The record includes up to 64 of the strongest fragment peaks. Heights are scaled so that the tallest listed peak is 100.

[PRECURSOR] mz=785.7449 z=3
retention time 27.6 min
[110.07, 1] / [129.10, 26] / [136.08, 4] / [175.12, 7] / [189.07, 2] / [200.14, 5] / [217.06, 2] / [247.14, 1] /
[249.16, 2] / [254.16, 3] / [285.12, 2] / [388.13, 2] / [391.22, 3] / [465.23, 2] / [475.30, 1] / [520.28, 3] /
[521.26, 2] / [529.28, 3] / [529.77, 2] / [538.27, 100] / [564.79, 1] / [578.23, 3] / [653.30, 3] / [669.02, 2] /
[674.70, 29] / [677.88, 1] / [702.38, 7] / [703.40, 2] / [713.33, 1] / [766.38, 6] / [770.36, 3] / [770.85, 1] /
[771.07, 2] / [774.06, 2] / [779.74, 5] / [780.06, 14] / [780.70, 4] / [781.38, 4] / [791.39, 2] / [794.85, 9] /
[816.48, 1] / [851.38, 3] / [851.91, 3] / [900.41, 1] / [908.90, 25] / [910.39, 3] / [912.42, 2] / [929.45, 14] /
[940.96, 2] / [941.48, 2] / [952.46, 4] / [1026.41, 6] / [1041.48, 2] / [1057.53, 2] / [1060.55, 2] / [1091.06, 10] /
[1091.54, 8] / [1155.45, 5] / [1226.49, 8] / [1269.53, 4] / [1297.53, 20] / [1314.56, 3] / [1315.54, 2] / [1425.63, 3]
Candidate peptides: {"AFDYRAIDRSSQEIVETAKR": "strong, 90%"}
Modified residues: none | Formula: C101H163N31O34 | Intensity explained: 25% | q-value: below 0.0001 | Taxon: Akkermansia muciniphila | Observed mass: 2354.213 Da | Stretches of unproven order: A1-D3, Y4-R5, A6-D8, R9-E13, V15-E16, T17-K19
Labelled peaks: y17+++ (674.70), precursor-NH3+++ (780.06), b19++ (1091.06), b9-NH3+ (1091.54), y12++ (702.38), y1+ (175.12), precursor-H2O+++ (779.74), imm Y (136.08), b8+ (952.46), b5+ (653.30), b13++ (770.36), b16++ (940.96), y6+ (703.40), y18-NH3++ (1060.55), y7+ (816.48), y4+ (475.30)

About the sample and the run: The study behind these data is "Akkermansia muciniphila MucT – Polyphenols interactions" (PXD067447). The sample originates from Akkermansia muciniphila ATCC BAA-835. The sample: strain: MucT (ATCC BAA-835); material: cells; medium: basal medium; treatment: vehicle control; time: 21 h. The digest was prepared with trypsin. The instrument in this experiment was Orbitrap Exploris 480; ions were fragmented by HCD.